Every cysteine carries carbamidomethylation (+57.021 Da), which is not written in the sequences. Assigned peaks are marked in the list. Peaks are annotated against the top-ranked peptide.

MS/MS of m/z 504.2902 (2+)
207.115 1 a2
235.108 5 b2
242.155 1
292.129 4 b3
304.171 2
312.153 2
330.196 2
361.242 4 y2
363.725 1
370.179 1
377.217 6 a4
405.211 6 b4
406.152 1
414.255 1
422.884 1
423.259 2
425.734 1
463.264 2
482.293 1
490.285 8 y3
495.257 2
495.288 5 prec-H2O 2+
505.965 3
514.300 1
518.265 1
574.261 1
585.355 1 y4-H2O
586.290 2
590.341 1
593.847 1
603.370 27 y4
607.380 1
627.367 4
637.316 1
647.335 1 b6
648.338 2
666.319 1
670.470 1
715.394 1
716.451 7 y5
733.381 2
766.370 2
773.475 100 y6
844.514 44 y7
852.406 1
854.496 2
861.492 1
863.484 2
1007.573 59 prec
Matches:
  YAGLLEK[hydroxyisobutyryl]K (85%)
  YAGLLEKK[hydroxyisobutyryl] (5%)
These differ only in where the modification sits.
Mods: hydroxyisobutyrylation on K7
Formula: C47H78N10O14
Share of listed intensity explained: 85%
Bonds covered: 6 of 7
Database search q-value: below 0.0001
Protein match: Platelet-activating factor acetylhydrolase IB subunit beta (Pafah1b1, P63005)
Species: Mus musculus

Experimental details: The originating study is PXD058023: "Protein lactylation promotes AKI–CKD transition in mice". Origin (species): Mus musculus. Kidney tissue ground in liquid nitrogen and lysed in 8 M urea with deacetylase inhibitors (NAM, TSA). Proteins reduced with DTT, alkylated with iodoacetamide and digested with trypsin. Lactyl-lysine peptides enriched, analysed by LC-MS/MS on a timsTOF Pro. Sample details: material: kidney. Digestion was done with trypsin. For these measurements the instrument was timsTOF Pro. Fragment peaks have been charge-reduced to 1+ wherever their charge could be determined.